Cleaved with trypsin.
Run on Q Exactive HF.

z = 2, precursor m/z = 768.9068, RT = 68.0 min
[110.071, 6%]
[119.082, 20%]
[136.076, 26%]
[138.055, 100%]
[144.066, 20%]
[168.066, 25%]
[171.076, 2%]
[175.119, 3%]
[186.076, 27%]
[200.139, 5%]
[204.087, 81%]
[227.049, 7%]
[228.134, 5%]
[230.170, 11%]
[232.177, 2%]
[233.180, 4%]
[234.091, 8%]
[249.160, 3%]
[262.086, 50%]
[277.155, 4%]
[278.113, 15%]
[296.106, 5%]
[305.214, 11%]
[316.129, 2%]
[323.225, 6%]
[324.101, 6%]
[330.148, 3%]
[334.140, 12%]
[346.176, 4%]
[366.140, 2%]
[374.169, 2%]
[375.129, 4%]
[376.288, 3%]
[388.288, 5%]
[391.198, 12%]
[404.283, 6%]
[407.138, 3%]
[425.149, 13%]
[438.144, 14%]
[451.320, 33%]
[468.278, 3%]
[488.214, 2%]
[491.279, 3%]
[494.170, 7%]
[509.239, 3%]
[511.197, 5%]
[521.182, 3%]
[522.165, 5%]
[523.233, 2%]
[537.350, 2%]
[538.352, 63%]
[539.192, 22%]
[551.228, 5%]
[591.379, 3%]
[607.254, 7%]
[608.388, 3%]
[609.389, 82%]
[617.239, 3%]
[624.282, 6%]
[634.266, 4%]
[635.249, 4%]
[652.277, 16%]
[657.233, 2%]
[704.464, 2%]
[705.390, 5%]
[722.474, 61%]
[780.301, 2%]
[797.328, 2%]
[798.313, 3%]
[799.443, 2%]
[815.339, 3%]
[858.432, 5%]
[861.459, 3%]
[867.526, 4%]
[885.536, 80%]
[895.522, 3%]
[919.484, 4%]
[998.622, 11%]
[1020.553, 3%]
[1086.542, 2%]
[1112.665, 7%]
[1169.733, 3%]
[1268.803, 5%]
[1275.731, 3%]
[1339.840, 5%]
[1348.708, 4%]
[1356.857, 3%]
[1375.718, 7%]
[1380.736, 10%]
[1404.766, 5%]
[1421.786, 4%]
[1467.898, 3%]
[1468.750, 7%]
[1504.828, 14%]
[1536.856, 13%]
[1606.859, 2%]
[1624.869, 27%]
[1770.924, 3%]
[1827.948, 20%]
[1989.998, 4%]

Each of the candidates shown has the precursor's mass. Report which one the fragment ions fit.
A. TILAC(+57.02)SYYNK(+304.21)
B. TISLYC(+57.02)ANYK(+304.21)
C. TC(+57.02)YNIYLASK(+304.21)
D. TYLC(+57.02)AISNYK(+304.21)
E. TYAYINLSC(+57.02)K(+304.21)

It is C, TC(+57.02)YNIYLASK(+304.21). Matched b and y ion counts: 1 for A, 1 for B, 13 for C, 1 for D and 1 for E.

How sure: 0.99
What each peak is:
m/z 136.076: imm(Y)
m/z 200.139: int NI-CO
m/z 228.134: int NI
m/z 234.091: a(2)
m/z 249.160: int IY-CO
m/z 262.086: b(2)
m/z 277.155: int IY
m/z 278.113: int YN
m/z 296.106: int C(+57.02)Y-CO
m/z 305.214: cleaved tag
m/z 324.101: int C(+57.02)Y
m/z 391.198: int YNI
m/z 407.138: b(3)-H2O
m/z 425.149: b(3)
m/z 438.144: int C(+57.02)YN
m/z 451.320: y(1)
m/z 511.197: a(4)
m/z 521.182: b(4)-H2O
m/z 522.165: b(4)-NH3
m/z 538.352: y(2)
m/z 539.192: b(4)
m/z 551.228: int C(+57.02)YNI
m/z 591.379: y(3)-H2O
m/z 609.389: y(3)
m/z 624.282: a(5)
m/z 634.266: b(5)-H2O
m/z 635.249: b(5)-NH3
m/z 652.277: b(5)
m/z 704.464: y(4)-H2O
m/z 722.474: y(4)
m/z 797.328: b(6)-H2O
m/z 798.313: b(6)-NH3
m/z 815.339: b(6)
m/z 867.526: y(5)-H2O
m/z 885.536: y(5)
m/z 998.622: y(6)
m/z 1112.665: y(7)
m/z 1275.731: y(8)